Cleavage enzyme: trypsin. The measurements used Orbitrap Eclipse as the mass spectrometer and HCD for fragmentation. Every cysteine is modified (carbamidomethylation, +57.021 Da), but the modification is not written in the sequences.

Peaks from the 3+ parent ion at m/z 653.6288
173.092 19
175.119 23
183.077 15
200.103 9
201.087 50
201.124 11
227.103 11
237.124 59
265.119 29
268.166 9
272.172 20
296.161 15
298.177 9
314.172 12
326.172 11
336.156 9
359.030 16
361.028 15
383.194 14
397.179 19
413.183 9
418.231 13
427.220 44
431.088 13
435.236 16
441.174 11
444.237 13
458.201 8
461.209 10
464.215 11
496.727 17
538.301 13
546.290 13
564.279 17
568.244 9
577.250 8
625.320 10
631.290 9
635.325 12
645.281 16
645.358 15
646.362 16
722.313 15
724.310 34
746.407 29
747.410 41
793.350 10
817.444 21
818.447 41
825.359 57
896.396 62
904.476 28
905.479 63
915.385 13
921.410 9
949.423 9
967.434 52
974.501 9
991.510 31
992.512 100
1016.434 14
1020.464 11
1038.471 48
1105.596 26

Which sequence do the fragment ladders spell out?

With a charge of 3+, the precursor at m/z 653.6288 amounts to 1957.865 Da as a neutral molecule.

Start at 19.018 (water plus a proton) and follow the y series from the C-terminus:
y1 175.119: +156.101 = R
y2 272.172: +97.053 = P
y3 435.236: +163.064 = Y
y4 564.279: +129.043 = E
y5 724.310: +160.031 = C(+57.02)
y6 825.359: +101.049 = T
y7 896.396: +71.037 = A
y8 967.434: +71.038 = A
y9 1038.471: +71.037 = A
Delta (MH+ - last y): 920.40 = residues left unassigned

From a start of one proton (1.007), the b ions read from the N-terminal end:
b2 265.119: +264.112 = possibly T + Y
b3 336.156: +71.037 = A
b4 464.215: +128.059 = Q
b 722.313: +258.098 = a mass that would fit E + E
b 793.350: +71.037 = A
b 921.410: +128.060 = Q

Putting the steps together: <264.112>AQ<258.098>AQAAATCEYPR. This is not a full sequence.

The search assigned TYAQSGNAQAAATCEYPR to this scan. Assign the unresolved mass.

TY accounts for the 264.112 gap (calc. 264.111).
SGN accounts for the 258.098 gap (calc. 258.096).
Whole peptide: calculated 1957.859 Da, measured 1957.865.

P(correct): 99%
Labelled peaks:
896.396  y7
237.124  a2
825.359  y6
967.434  y8
1038.471  y9
724.310  y5
265.119  b2
175.119  y1
272.172  y2
564.279  y4
435.236  y3
722.313  b7
464.215  b4
1020.464  y9-H2O
793.350  b8
336.156  b3
949.423  y8-H2O
413.183  y6++
921.410  b9
Probable co-eluting peptide: EALSSATVQAAEK (2+, m/z 652.84): b2 201.087, b3 314.172, y4 418.231, y5 546.290, y6 645.358, y7 746.407, y8 817.444, y9 904.476, y10 991.510